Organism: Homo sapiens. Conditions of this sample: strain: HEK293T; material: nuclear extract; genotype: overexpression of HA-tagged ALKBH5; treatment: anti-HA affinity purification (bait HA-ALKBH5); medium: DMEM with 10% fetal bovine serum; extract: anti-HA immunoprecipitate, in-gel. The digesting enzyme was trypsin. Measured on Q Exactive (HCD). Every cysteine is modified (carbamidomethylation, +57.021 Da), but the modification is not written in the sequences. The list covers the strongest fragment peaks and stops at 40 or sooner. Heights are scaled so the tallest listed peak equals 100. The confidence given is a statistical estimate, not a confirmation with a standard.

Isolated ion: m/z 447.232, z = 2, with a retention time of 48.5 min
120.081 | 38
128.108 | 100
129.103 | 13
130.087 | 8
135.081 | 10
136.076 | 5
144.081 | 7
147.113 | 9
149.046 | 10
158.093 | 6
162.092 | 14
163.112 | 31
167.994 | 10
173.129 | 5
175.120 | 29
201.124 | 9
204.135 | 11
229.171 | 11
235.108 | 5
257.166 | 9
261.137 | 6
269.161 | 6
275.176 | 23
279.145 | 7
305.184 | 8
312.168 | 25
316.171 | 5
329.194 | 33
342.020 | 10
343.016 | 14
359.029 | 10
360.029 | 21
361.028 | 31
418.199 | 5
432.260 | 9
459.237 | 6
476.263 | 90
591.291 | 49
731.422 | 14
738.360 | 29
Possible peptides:
- [+42.0106]-LFDFPGR (90%)
PTMs: acetylation on the N-terminus | Elemental formula: C43H60N10O11 | Calculated monoisotopic mass: 892.4443 Da | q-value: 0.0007 | Protein match: Protein RCC2 (RCC2, Q9P258) | Position in protein: 378-384 | Precursor neutral mass: 892.449 Da | Order not shown by the fragments: P5-G6
What each peak is: [(175.120, "y1"), (329.194, "y3"), (476.263, "y4"), (591.291, "y5"), (738.360, "y6"), (418.199, "b3"), (158.093, "y1-NH3"), (312.168, "y3-NH3"), (459.237, "y4-NH3"), (128.108, "a1"), (275.176, "a2"), (120.081, "F immonium")]